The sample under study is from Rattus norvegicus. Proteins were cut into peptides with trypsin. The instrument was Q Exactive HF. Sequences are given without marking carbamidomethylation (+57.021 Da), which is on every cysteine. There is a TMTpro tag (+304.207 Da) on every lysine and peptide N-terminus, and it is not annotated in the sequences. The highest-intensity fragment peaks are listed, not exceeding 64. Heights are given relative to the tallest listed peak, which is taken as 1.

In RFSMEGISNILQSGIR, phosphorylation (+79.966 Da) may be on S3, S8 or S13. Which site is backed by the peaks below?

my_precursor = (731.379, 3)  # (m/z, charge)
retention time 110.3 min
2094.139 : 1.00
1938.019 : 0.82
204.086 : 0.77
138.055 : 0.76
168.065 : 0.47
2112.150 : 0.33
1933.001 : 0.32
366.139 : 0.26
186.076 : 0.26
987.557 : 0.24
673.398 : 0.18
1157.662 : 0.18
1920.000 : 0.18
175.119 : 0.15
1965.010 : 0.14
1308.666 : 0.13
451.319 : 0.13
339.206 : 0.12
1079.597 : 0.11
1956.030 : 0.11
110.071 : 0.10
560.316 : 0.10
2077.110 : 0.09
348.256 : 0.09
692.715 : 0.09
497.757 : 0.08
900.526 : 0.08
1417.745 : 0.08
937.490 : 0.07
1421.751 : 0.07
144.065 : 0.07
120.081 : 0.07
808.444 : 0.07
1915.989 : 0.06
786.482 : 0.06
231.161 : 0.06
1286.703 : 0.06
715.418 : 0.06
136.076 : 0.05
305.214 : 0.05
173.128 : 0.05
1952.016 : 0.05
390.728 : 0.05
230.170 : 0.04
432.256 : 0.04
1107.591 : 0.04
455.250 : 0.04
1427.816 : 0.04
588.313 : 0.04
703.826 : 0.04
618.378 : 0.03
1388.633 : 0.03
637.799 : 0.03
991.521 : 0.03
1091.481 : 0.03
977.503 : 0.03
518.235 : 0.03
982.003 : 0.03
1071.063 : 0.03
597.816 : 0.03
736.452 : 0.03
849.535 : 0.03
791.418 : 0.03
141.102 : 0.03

Modification site S3, peptide RFS(ph)MEGISNILQSGIR. With the modification on S3 there is a fit to y9 at 987.557, y11 at 1157.662 and y13 at 1417.745; with it on S8 there is not. On the basis of y6 at 673.398, y9 at 987.557 and y11 at 1157.662, the site that fits is S3, not S13.

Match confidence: 99%
Peak identities:
Imm-F	120.081
y1	175.119
b1 2+	231.161
whole tag	305.214
b3-H3PO4 2+	339.206
y4	432.256
b6-H3PO4 2+	497.757
b5 2+	518.235
y5	560.316
b8-H3PO4 2+	597.816
b8-H2O 2+	637.799
y6	673.398
b9 2+	703.826
y7	786.482
b4-H3PO4	808.444
y8	900.526
b5-H3PO4	937.490
y9	987.557
b7-H3PO4	1107.591
y11	1157.662
y12	1286.703
b9-H3PO4	1308.666
b9-H2O	1388.633
y13	1417.745
b10-H3PO4	1421.751